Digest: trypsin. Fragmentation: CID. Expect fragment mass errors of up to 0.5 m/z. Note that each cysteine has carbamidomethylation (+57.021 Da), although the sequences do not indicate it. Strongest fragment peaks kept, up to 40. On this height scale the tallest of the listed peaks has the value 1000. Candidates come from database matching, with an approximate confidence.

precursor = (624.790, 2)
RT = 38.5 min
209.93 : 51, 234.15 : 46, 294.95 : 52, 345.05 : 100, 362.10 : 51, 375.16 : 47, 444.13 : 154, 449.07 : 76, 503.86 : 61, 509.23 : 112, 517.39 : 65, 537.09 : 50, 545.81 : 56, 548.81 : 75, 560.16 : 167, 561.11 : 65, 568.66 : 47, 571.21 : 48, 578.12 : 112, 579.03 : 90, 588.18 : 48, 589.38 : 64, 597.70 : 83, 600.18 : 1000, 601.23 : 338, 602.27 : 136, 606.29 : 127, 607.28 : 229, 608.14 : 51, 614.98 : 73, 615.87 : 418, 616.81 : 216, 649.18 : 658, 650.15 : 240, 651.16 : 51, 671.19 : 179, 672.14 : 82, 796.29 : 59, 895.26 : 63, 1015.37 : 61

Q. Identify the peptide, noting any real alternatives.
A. (+42.01)-ATFSEAPPGDSK 99%

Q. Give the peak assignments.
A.
y2	234.15
y6	600.18
y7	671.19
y9++	444.13
b3	362.10
b4	449.07
b5	578.12
b6	649.18
b10	1015.37
b3-NH3	345.05
b5-H2O	560.16
prec-H2O++	615.87
y6 13C	601.23
b6 13C	650.15
y7 13C	672.14